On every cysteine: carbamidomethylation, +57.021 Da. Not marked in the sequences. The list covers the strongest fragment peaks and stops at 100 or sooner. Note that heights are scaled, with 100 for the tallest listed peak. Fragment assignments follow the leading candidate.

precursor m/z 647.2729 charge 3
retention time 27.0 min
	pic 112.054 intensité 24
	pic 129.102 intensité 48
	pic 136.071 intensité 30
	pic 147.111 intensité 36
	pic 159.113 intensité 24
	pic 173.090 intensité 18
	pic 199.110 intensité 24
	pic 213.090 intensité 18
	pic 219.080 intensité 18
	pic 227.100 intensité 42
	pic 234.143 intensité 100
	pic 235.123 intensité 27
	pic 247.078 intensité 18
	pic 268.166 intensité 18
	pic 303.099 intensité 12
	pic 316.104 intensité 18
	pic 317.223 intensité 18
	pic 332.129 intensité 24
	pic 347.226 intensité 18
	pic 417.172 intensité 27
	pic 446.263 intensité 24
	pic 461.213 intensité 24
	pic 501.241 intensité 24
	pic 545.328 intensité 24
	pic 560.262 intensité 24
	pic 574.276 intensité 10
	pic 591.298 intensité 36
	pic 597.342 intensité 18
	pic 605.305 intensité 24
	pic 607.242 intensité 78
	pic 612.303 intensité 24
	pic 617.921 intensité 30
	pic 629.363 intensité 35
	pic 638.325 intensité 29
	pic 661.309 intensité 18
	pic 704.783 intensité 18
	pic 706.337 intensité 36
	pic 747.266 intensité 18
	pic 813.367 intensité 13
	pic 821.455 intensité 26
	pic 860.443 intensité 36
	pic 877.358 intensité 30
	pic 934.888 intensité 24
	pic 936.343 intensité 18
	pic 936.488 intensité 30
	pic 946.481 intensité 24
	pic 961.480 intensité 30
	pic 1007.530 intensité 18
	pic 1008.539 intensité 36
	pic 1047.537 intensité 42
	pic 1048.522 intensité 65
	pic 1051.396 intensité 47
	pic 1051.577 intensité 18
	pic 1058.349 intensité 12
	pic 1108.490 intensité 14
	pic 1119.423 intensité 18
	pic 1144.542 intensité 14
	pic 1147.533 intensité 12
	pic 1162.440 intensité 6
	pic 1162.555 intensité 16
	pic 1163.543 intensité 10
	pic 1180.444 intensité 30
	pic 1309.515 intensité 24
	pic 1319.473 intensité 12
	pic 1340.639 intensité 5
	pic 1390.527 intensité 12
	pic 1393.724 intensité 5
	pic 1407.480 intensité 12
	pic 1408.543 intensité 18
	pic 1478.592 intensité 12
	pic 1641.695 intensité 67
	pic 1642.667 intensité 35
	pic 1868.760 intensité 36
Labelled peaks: 234.143 = y2 | 129.102 = y1-H2O | 1051.396 = y9 | 147.111 = y1 | 706.337 = y6 | 591.298 = y5 | 1868.760 = y16 | 1642.667 = y14 | 877.358 = y15-H2O++ | 1180.444 = y10 | 934.888 = y16++ | 1309.515 = y11 | 461.213 = int. PEPH | 704.783 = y12++ | 1408.543 = y12 | 1390.527 = y12-H2O | 574.276 = y5-NH3 | 1162.440 = y10-H2O
Likeliest peptide: APEPHVEEDDDDELDSK
Reliability: confident
Alternative assignments: none
Mods: none
Chemical formula: C79H118N20O37
Calculated monoisotopic mass: 1938.7967 Da
Precursor mass error: +0.1 ppm
Intensity explained: 30%
Bonds covered: 10 of 16
Protein's organism: Homo sapiens
Neutral mass: 1938.797 Da

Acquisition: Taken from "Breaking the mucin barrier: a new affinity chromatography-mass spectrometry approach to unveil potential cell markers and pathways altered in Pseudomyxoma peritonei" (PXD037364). The study covers Homo sapiens and Trypanosoma cruzi cruzi. Proteins were digested with trypsin. MS instrument: TripleTOF 6600.